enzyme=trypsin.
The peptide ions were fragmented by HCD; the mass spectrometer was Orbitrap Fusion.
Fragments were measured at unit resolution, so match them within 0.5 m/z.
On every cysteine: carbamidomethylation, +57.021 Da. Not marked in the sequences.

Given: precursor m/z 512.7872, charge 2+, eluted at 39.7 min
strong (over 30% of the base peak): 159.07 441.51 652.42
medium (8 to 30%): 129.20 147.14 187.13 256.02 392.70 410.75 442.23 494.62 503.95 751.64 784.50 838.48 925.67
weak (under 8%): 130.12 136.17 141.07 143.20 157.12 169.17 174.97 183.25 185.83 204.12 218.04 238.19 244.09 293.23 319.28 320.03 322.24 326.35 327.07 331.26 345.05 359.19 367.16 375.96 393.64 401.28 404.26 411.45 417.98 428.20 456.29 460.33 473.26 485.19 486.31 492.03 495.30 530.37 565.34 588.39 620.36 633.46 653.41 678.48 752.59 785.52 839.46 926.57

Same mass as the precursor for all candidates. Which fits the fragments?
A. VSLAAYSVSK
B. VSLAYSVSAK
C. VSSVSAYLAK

Final answer: C, VSSVSAYLAK. Matched b and y ion counts: 5 for A, 6 for B and 13 for C.

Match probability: 99%
What each peak is: {"y1-18": 129.20, "imm(Y)": 136.17, "y1": 147.14, "a2": 159.07, "b2-18": 169.17, "b2": 187.13, "b3-18": 256.02, "y3": 331.26, "y8-18(2+)": 410.75, "b5-18": 442.23, "b5": 460.33, "precursor-18(2+)": 503.95, "y5": 565.34, "y6": 652.42, "y6+i": 653.41, "y7": 751.64, "y7+i": 752.59, "y8": 838.48, "y8+i": 839.46, "y9": 925.67, "y9+i": 926.57}